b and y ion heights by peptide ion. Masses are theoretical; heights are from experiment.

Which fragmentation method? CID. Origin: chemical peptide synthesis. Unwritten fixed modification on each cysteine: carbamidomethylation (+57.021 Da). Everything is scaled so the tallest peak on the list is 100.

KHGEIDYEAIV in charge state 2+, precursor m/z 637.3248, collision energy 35
231.17, 2 "y_2"
486.72, 1 "b_8²⁺"
522.24, 26 "b_9²⁺"
565.31, 15 "b_5"
578.79, 100 "b_10²⁺"
680.34, 2 "b_6"
843.40, 1 "b_7"
972.44, 3 "b_8"
1043.48, 12 "b_9"
1156.56, 1 "b_10"

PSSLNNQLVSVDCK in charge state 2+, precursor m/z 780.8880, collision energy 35
272.12, 3 "b_3"
307.14, 35 "y_2"
385.21, 2 "b_4"
422.17, 24 "y_3"
499.25, 5 "b_5"
521.24, 9 "y_4"
588.79, 3 "y_10²⁺"
608.27, 100 "y_5"
613.29, 5 "b_6"
645.33, 3 "y_11²⁺"
688.85, 6 "y_12²⁺"
707.34, 40 "y_6"
732.36, 3 "y_13²⁺"
741.35, 9 "b_7"
820.42, 30 "y_7"
854.44, 8 "b_8"
948.48, 8 "y_8"
953.51, 22 "b_9"
1040.54, 5 "b_10"
1062.52, 14 "y_9"
1139.61, 5 "b_11"
1176.57, 22 "y_10"
1254.63, 24 "b_12"
1289.65, 5 "y_11"
1376.68, 7 "y_12"
1414.66, 2 "b_13"
1463.72, 2 "y_13"

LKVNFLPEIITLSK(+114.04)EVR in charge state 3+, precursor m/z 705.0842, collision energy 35
202.12, 2 "y_3²⁺"
228.15, 10 "b_4²⁺"
242.19, 3 "b_2"
274.19, 15 "y_2"
301.69, 3 "b_5²⁺"
323.19, 3 "y_4²⁺"
341.25, 13 "b_3"
358.23, 11 "b_6²⁺"
366.70, 5 "y_5²⁺"
403.23, 20 "y_3"
406.76, 8 "b_7²⁺"
423.25, 14 "y_6²⁺"
455.30, 20 "b_4"
471.28, 16 "b_8²⁺"
473.77, 36 "y_7²⁺"
527.82, 33 "b_9²⁺"
530.31, 28 "y_8²⁺"
584.36, 19 "b_10²⁺"
586.85, 18 "y_9²⁺"
602.37, 26 "b_5"
634.88, 44 "b_11²⁺"
645.37, 75 "y_4"
651.37, 19 "y_10²⁺"
691.43, 31 "b_12²⁺"
715.45, 53 "b_6"
732.40, 100 "y_5"
734.94, 20 "b_13²⁺"
756.44, 27 "y_12²⁺"
812.50, 16 "b_7"
829.98, 26 "y_13²⁺"
845.48, 53 "y_6"
856.01, 25 "b_14²⁺"
887.00, 26 "y_14²⁺"
920.53, 25 "b_15²⁺"
936.53, 26 "y_15²⁺"
941.55, 49 "b_8"
946.53, 81 "y_7"
970.07, 41 "b_16²⁺"
1000.58, 15 "y_16²⁺"
1054.63, 38 "b_9"
1059.62, 20 "y_8"
1167.71, 17 "b_10"
1172.70, 5 "y_9"
1268.76, 3 "b_11"
1301.74, 1 "y_10"
1381.85, 4 "b_12"
1398.80, 3 "y_11"
1468.88, 1 "b_13"

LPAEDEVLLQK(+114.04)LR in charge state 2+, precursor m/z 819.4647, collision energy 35
282.18, 2 "b_3"
288.20, 11 "y_2"
411.22, 7 "b_4"
492.32, 2 "y_7²⁺"
526.25, 18 "b_5"
530.34, 52 "y_3"
614.36, 2 "y_9²⁺"
655.29, 11 "b_6"
658.40, 94 "y_4"
675.87, 2 "b_11²⁺"
678.88, 6 "y_10²⁺"
714.40, 7 "y_11²⁺"
732.41, 4 "b_12²⁺"
754.36, 49 "b_7"
762.92, 79 "y_12²⁺"
771.48, 95 "y_5"
867.45, 37 "b_8"
884.57, 100 "y_6"
980.53, 20 "b_9"
983.64, 36 "y_7"
1108.59, 14 "b_10"
1112.68, 28 "y_8"
1227.71, 25 "y_9"
1350.73, 12 "b_11"
1356.75, 12 "y_10"
1427.79, 17 "y_11"
1463.81, 13 "b_12"

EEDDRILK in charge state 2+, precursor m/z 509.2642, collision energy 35
147.11, 7 "y_1"
259.09, 2 "b_2"
260.20, 61 "y_2"
265.19, 2 "y_4²⁺"
322.71, 10 "y_5²⁺"
373.28, 3 "y_3"
374.12, 1 "b_3"
380.22, 9 "y_6²⁺"
436.21, 8 "b_7²⁺"
444.74, 47 "y_7²⁺"
489.15, 3 "b_4"
529.38, 14 "y_4"
644.41, 7 "y_5"
645.25, 4 "b_5"
758.33, 22 "b_6"
759.44, 100 "y_6"
871.42, 29 "b_7"
888.48, 3 "y_7"

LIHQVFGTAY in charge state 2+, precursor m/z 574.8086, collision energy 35
182.08, 29 "y_1"
227.18, 1 "b_2"
253.12, 34 "y_2"
354.17, 4 "y_3"
364.23, 7 "b_3"
398.23, 1 "b_7²⁺"
411.19, 22 "y_4"
448.75, 11 "b_8²⁺"
461.72, 41 "y_8²⁺"
484.27, 100 "b_9²⁺"
492.29, 9 "b_4"
558.26, 43 "y_5"
591.36, 44 "b_5"
657.32, 4 "y_6"
738.43, 45 "b_6"
785.38, 5 "y_7"
795.45, 12 "b_7"
896.50, 56 "b_8"
922.44, 4 "y_8"
967.54, 72 "b_9"

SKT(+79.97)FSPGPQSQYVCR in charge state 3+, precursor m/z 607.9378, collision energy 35
175.12, 1 "y_1"
199.08, 2 "b_3²⁺"
216.13, 5 "b_2"
299.14, 2 "y_4²⁺"
335.15, 8 "y_2"
363.17, 2 "y_5²⁺"
393.17, 1 "b_7²⁺"
397.15, 6 "b_3"
406.69, 5 "y_6²⁺"
434.22, 23 "y_3"
441.69, 4 "b_8²⁺"
505.72, 10 "b_9²⁺"
519.25, 22 "y_8²⁺"
544.22, 14 "b_4"
547.76, 9 "y_9²⁺"
549.24, 13 "b_10²⁺"
596.28, 100 "y_10²⁺"
597.28, 34 "y_4"
613.27, 4 "b_11²⁺"
631.25, 30 "b_5"
639.80, 21 "y_11²⁺"
694.80, 10 "b_12²⁺"
713.33, 4 "y_12²⁺"
725.34, 14 "y_5"
728.30, 3 "b_6"
744.33, 1 "b_13²⁺"
785.32, 7 "b_7"
803.84, 2 "y_13²⁺"
812.37, 22 "y_6"
824.35, 3 "b_14²⁺"
867.89, 1 "y_14²⁺"
940.43, 3 "y_7"
1010.43, 3 "b_9"

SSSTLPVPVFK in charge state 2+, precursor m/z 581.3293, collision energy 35
294.18, 1 "y_2"
363.15, 1 "b_4"
476.24, 41 "b_5"
490.30, 8 "y_4"
494.30, 4 "y_9²⁺"
573.29, 5 "b_6"
672.36, 5 "b_7"
686.42, 100 "y_6"
799.51, 6 "y_7"
868.48, 1 "b_9"
900.56, 3 "y_8"
987.59, 3 "y_9"
1015.55, 2 "b_10"

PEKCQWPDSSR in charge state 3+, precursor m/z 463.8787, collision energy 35
175.12, 3 "y_1"
227.10, 7 "b_2"
258.12, 2 "b_4²⁺"
262.15, 1 "y_2"
281.14, 25 "y_5²⁺"
322.15, 1 "b_5²⁺"
349.18, 24 "y_3"
355.20, 3 "b_3"
374.17, 4 "y_6²⁺"
415.19, 51 "b_6²⁺"
438.20, 2 "y_7²⁺"
515.23, 2 "b_4"
518.22, 2 "y_8²⁺"
521.23, 9 "b_8²⁺"
561.26, 100 "y_5"
564.74, 2 "b_9²⁺"
582.27, 23 "y_9²⁺"
643.29, 6 "b_5"
646.79, 18 "y_10²⁺"
747.34, 5 "y_6"
829.37, 10 "b_6"

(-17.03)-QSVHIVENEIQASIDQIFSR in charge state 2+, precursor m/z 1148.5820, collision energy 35
409.22, 15 "y_3"
435.20, 89 "b_4"
522.30, 20 "y_4"
548.28, 94 "b_5"
630.81, 1 "b_11²⁺"
639.35, 2 "y_11²⁺"
647.35, 66 "b_6"
650.36, 100 "y_5"
765.39, 48 "y_6"
766.39, 39 "b_14²⁺"
776.39, 45 "b_7"
874.94, 3 "y_15²⁺"
878.47, 26 "y_7"
887.93, 1 "b_16²⁺"
890.44, 27 "b_8"
931.49, 1 "y_16²⁺"
965.51, 89 "y_8"
1018.01, 1 "b_18²⁺"
1019.48, 77 "b_9"
1036.54, 84 "y_9"
1132.56, 18 "b_10"
1164.60, 66 "y_10"
1260.62, 51 "b_11"
1277.68, 51 "y_11"
1331.66, 42 "b_12"
1406.73, 24 "y_12"
1418.69, 8 "b_13"
1520.77, 41 "y_13"
1531.78, 3 "b_14"
1646.80, 21 "b_15"
1649.81, 57 "y_14"
1748.88, 46 "y_15"
1774.86, 5 "b_16"
1861.97, 9 "y_16"
1887.94, 6 "b_17"

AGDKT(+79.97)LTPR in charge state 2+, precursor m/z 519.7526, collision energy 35
175.12, 16 "y_1"
244.09, 5 "b_3"
272.17, 10 "y_2"
277.10, 2 "b_5²⁺"
333.65, 3 "b_6²⁺"
372.19, 5 "b_4"
373.22, 11 "y_3"
384.17, 1 "b_7²⁺"
398.21, 16 "y_6²⁺"
432.70, 100 "b_8²⁺"
455.72, 10 "y_7²⁺"
484.23, 17 "y_8²⁺"
486.30, 12 "y_4"
553.20, 2 "b_5"
666.29, 12 "b_6"
667.32, 10 "y_5"
767.33, 7 "b_7"
795.41, 5 "y_6"
864.39, 10 "b_8"
910.44, 5 "y_7"

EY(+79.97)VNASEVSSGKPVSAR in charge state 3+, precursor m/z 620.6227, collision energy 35
265.16, 5 "y_5²⁺"
333.19, 1 "y_3"
357.72, 2 "y_7²⁺"
373.08, 2 "b_2"
401.23, 6 "y_8²⁺"
444.75, 29 "y_9²⁺"
472.15, 2 "b_3"
494.28, 54 "y_10²⁺"
529.31, 17 "y_5"
558.80, 37 "y_11²⁺"
602.32, 100 "y_12²⁺"
637.84, 63 "y_13²⁺"
657.40, 3 "y_6"
694.86, 95 "y_14²⁺"
714.43, 2 "y_7"
744.26, 40 "b_6"
801.46, 2 "y_8"
865.91, 2 "y_16²⁺"
873.30, 1 "b_7"
888.49, 2 "y_9"

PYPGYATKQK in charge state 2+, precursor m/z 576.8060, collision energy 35
261.12, 18 "b_2"
403.27, 1 "y_3"
446.75, 77 "y_8²⁺"
504.31, 3 "y_4"
528.28, 11 "y_9²⁺"
649.30, 2 "b_6"
738.41, 2 "y_6"
795.44, 4 "y_7"
878.44, 2 "b_8"
892.49, 100 "y_8"
1006.50, 2 "b_9"